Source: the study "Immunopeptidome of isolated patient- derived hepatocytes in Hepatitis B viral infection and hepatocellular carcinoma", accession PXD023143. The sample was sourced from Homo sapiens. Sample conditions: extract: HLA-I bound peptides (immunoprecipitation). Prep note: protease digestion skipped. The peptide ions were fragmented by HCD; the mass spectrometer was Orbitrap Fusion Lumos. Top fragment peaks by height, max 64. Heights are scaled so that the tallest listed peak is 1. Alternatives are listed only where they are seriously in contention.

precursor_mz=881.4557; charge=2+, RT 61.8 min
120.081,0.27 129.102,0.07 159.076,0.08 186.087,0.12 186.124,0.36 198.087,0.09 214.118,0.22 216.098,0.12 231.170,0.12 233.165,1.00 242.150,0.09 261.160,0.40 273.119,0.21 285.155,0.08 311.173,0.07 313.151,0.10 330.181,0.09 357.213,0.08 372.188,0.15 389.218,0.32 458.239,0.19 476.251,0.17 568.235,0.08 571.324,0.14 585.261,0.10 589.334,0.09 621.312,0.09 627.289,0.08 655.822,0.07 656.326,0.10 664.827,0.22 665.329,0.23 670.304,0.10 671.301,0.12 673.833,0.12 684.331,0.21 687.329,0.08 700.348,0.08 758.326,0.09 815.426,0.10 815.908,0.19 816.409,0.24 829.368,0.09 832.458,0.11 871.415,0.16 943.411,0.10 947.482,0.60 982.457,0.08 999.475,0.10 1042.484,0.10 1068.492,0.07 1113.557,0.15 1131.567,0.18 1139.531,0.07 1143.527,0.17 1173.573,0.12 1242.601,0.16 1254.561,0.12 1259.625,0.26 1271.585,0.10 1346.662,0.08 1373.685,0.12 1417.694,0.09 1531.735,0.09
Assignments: 120.081 is immonium F, 159.076 is internal-SA, 186.087 is internal-AN, 186.124 is internal-NV-CO, 198.087 is internal-QS-H2O, 214.118 is internal-NV, 216.098 is internal-QS, 231.170 is y2, 233.165 is a2, 242.150 is internal-IQ, 261.160 is b2, 273.119 is internal-SAN, 285.155 is internal-ANV, 313.151 is internal-PSQ, 357.213 is internal-LKD, 372.188 is b3-NH3, 389.218 is b3, 458.239 is b4-H2O, 476.251 is b4, 571.324 is b5-H2O, 585.261 is internal-PSQSAN, 589.334 is b5, 621.312 is b11-H2O++, 664.827 is b12-H2O++, 665.329 is b12-H2O++ isotope, 673.833 is b12++, 815.426 is y8, 815.908 is b15++, 816.409 is b15++ isotope, 832.458 is b7, 947.482 is b8, 1113.557 is b10-H2O, 1131.567 is b10, 1173.573 is y11, 1242.601 is b11-NH3, 1259.625 is b11, 1346.662 is b12, 1373.685 is y13, 1417.694 is b13, 1531.735 is b14
Suggested sequence: FIQSLKDDPSQSANVL, probability 99%
PTMs: none
Calculated mass: 1760.8945 Da
Share of listed intensity explained: 76%
Cleavages seen: 12 of 15
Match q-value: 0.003
Source protein: Immunoglobulin G-binding protein A (spa, P38507)
Measured neutral mass: 1760.897 Da
Order taken from the database: F1-I2, K6-D7, P9-S10